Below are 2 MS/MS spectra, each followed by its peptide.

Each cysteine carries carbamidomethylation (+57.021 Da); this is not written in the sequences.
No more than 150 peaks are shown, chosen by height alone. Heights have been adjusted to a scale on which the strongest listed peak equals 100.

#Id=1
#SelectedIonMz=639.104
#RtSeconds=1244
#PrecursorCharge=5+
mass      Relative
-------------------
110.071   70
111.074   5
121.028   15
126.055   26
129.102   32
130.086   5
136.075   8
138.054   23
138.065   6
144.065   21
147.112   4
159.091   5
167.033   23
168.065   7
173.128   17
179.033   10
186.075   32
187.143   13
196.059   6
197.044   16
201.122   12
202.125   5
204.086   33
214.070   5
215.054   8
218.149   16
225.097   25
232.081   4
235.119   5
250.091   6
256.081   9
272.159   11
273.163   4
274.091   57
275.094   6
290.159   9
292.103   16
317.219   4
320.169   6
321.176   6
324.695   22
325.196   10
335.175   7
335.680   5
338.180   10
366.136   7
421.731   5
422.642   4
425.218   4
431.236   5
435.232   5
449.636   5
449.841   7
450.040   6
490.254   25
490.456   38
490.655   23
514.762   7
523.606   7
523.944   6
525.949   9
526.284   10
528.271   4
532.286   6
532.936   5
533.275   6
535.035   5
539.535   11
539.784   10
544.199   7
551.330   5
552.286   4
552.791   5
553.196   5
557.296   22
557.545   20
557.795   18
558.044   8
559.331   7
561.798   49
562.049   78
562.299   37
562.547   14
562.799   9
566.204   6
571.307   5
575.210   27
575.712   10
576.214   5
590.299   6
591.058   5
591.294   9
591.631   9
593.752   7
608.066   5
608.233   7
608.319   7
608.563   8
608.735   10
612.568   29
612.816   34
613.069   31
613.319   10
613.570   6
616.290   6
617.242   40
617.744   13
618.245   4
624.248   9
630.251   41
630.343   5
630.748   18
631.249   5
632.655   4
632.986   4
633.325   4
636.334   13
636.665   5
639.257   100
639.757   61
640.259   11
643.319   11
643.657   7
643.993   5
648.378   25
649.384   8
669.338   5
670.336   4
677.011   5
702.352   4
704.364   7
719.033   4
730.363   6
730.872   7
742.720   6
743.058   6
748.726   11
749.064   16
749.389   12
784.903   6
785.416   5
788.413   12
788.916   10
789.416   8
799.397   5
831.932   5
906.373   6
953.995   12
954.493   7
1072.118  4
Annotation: 218.15 -> y2+ +KA; 551.33 -> y5+ +PHV; 648.38 -> y6+ +P; 324.70 -> y6++; 421.73 -> y8++ +GH; 514.76 -> y10++ +GE; 571.31 -> y11++ +L; 788.41 -> y15++; 525.95 -> y15+++; 954.00 -> y18++ +PPH; 636.33 -> y18+++; 225.10 -> b2+ +HS; 338.18 -> b3+ +L; 435.23 -> b4+ +P; 532.29 -> b5+ +P; 669.34 -> b6+ +H; 335.18 -> b6++; 730.36 -> b14++; 532.94 -> b15+++ +H; 643.32 -> b18+++ +PPH; 201.12 -> y2-NH3+; 320.17 -> b3-H2O+; 138.05 -> HexNAc fragment oxonium; 144.07 -> HexNAc fragment oxonium; 168.07 -> HexNAc-2H2O oxonium; 186.08 -> HexNAc-H2O oxonium; 204.09 -> HexNAc oxonium; 274.09 -> NeuAc-H2O oxonium; 292.10 -> NeuAc oxonium; 366.14 -> HexHexNAc oxonium; 449.64 -> Y0^5; 490.25 -> Y1^5; 561.80 -> Y0++++; 612.57 -> Y1++++; 748.73 -> Y0+++; 235.12 -> internal PH; 431.24 -> internal PPHV; 559.33 -> internal PPHVK; 110.07 -> immonium H; 111.07 -> immonium H 13C; 275.09 -> NeuAc-H2O oxonium 13C; 325.20 -> y6++ 13C; 335.68 -> b6++ 13C; 449.84 -> Y0^5 13C; 450.04 -> Y0^5 13C2; 490.46 -> Y1^5 13C; 490.66 -> Y1^5 13C2; 526.28 -> y15+++ 13C; 533.28 -> b15+++ 13C; 562.05 -> Y0++++ 13C; 562.30 -> Y0++++ 13C2; 562.55 -> Y0++++ 13C3; 612.82 -> Y1++++ 13C; 613.07 -> Y1++++ 13C2; 613.32 -> Y1++++ 13C3; 636.67 -> y18+++ 13C; 643.66 -> b18+++ 13C; 643.99 -> b18+++ 13C2; 649.38 -> y6+ 13C; 670.34 -> b6+ 13C; 749.06 -> Y0+++ 13C; 788.92 -> y15++ 13C; 789.42 -> y15++ 13C2; 954.49 -> y18++ 13C
Putative peptide: HSLPPHPTHVLGEGHPPHVKA with O-linked sugar of composition HexNAc1Hex1NeuAc2 (+947.323 Da); the site is not settled (prob. 90%)

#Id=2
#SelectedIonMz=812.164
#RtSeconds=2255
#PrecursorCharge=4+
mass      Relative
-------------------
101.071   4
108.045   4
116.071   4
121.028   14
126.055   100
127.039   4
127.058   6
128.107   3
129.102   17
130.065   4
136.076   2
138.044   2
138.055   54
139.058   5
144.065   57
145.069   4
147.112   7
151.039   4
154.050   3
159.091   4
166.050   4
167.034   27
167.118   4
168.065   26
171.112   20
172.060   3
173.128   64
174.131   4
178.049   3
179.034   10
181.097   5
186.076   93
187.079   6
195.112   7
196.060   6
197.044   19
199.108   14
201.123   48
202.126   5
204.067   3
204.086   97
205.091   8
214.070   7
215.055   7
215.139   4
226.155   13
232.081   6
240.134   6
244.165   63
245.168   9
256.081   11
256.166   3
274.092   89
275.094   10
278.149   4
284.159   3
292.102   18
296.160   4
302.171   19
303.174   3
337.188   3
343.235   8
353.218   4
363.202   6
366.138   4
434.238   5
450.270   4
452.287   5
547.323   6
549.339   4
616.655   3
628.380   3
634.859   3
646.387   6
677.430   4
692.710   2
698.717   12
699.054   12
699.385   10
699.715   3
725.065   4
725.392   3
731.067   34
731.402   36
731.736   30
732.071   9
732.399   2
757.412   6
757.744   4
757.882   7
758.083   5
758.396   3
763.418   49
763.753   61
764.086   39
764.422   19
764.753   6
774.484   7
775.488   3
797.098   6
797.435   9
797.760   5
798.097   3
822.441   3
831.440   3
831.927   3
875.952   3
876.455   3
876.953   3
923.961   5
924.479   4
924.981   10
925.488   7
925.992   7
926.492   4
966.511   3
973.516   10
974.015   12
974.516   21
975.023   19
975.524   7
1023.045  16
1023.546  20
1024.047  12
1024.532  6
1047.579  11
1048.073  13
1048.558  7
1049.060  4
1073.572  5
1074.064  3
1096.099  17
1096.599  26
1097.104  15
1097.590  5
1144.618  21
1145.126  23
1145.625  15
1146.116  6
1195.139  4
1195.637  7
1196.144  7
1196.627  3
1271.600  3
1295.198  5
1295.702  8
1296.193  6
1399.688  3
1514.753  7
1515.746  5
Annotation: 147.11 -> y1+ +K; 244.17 -> y2+ +P; 343.24 -> y3+ +V; 628.38 -> y5+ +WV; 757.41 -> y6+ +E; 1514.75 -> y13+; 757.88 -> y13++; 1047.58 -> y19++; 698.72 -> y19+++; 1096.10 -> y20++ +P; 731.07 -> y20+++; 1144.62 -> y21++ +P; 763.42 -> y21+++; 1195.14 -> y22++ +T; 797.10 -> y22+++; 201.12 -> b2+ +TV; 302.17 -> b3+ +T; 129.10 -> y1-H2O+; 226.16 -> y2-H2O+; 1399.69 -> y12-H2O+; 284.16 -> b3-H2O+; 173.13 -> a2+; 138.06 -> HexNAc fragment oxonium; 144.07 -> HexNAc fragment oxonium; 168.07 -> HexNAc-2H2O oxonium; 186.08 -> HexNAc-H2O oxonium; 204.09 -> HexNAc oxonium; 274.09 -> NeuAc-H2O oxonium; 292.10 -> NeuAc oxonium; 366.14 -> HexHexNAc oxonium; 1295.20 -> Y0++; 167.12 -> internal PP-CO; 171.11 -> internal TP-CO; 181.10 -> internal TP-H2O; 195.11 -> internal PP; 199.11 -> internal TP; 240.13 -> internal PAA; 256.17 -> internal AAL; 278.15 -> internal TPP-H2O; 296.16 -> internal TPP; 337.19 -> internal PPAA; 353.22 -> internal PAAL; 363.20 -> internal PPPA; 434.24 -> internal PPPAA; 450.27 -> internal PPAAL; 452.29 -> internal PAALV; 547.32 -> internal PPPAAL; 549.34 -> internal PPAALV; 136.08 -> immonium Y; 159.09 -> immonium W; 139.06 -> HexNAc fragment oxonium 13C; 145.07 -> HexNAc fragment oxonium 13C; 174.13 -> a2+ 13C; 187.08 -> HexNAc-H2O oxonium 13C; 202.13 -> b2+ 13C; 205.09 -> HexNAc oxonium 13C; 245.17 -> y2+ 13C; 275.09 -> NeuAc-H2O oxonium 13C; 303.17 -> b3+ 13C; 699.05 -> y19+++ 13C; 699.39 -> y19+++ 13C2; 699.72 -> y19+++ 13C3; 731.40 -> y20+++ 13C; 731.74 -> y20+++ 13C2; 732.07 -> y20+++ 13C3; 763.75 -> y21+++ 13C; 764.09 -> y21+++ 13C2; 764.42 -> y21+++ 13C3; 797.44 -> y22+++ 13C; 1048.07 -> y19++ 13C; 1096.60 -> y20++ 13C; 1097.10 -> y20++ 13C2; 1145.13 -> y21++ 13C; 1145.63 -> y21++ 13C2; 1195.64 -> y22++ 13C; 1196.14 -> y22++ 13C2; 1295.70 -> Y0++ 13C; 1515.75 -> y13+ 13C
Putative peptide: TVTPPPAALVKPGTTHTYEWVVPK and O-linked sugar of composition HexNAc1Hex1NeuAc1 (+656.228 Da), position not fixed by the fragments (prob. 90%)

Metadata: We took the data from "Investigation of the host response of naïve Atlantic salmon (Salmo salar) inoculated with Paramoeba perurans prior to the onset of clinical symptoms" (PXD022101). The analysed material came from Salmo salar. Serum diluted in Tris/SDS buffer, reduced with DTT, FASP clean-up, iodoacetamide alkylation, trypsin digestion, C18 StageTip desalting; 60 min C18 nanoLC gradient, Q Exactive data-dependent top-12 HCD, label-free. The digest was prepared with trypsin. Peptides were fragmented with HCD and the spectra were recorded on Q Exactive.